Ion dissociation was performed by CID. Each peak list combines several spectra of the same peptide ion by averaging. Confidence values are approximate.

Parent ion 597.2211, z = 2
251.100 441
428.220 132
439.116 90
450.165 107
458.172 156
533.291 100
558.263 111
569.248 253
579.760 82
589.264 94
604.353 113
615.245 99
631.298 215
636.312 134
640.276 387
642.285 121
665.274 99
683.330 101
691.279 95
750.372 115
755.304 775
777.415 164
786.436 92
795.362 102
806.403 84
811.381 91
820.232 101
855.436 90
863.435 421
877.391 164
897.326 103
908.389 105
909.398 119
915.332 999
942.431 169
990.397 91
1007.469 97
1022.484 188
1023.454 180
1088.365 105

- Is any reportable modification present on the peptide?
  Yes, record carbamidomethylation on C3 and carbamidomethylation on C6.

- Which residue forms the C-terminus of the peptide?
  It is arginine (R).

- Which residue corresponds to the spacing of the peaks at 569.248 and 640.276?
  The match is alanine (A): gap 71.028, residue mass 71.037.

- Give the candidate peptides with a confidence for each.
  {"DYC[Carbamidomethyl]DAC[Carbamidomethyl]FSR": "99%"}

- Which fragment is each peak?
  y7	915.332
y6	755.304
a2	251.100
y5	640.276
y4	569.248
y7(2+)	458.172
y7-18	897.326
b3	439.116

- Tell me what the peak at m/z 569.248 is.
  That peak, m/z 569.248, is y4: the last 4 residues (CFSR), charge 1+.

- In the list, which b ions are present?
  b3.